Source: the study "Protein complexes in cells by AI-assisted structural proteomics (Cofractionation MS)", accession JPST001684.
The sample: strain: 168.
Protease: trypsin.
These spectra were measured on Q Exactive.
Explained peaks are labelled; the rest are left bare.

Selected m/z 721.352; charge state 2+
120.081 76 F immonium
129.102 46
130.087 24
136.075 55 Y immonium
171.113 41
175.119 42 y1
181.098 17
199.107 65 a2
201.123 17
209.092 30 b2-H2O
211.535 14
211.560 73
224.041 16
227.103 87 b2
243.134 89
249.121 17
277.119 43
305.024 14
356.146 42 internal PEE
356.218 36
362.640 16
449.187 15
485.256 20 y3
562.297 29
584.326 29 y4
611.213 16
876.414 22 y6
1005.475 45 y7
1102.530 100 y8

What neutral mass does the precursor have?
1440.689 Da. Working: subtract the proton mass 1.00728 from the m/z, then multiply by 2.

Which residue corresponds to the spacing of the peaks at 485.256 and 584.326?
The spacing comes out at 99.070. That corresponds to valine (V), residue mass 99.068.

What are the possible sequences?
EPLPEEYVYFR, probability 99%

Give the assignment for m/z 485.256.
The signal at m/z 485.256 is annotated y3: the last 3 residues (YFR), charge 1+.

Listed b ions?
b2.

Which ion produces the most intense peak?
The annotation at m/z 1102.530 is y8, which stands for the last 8 residues (PEEYVYFR), charge 1+.

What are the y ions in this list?
y1, y3, y4, y6, y7 and y8.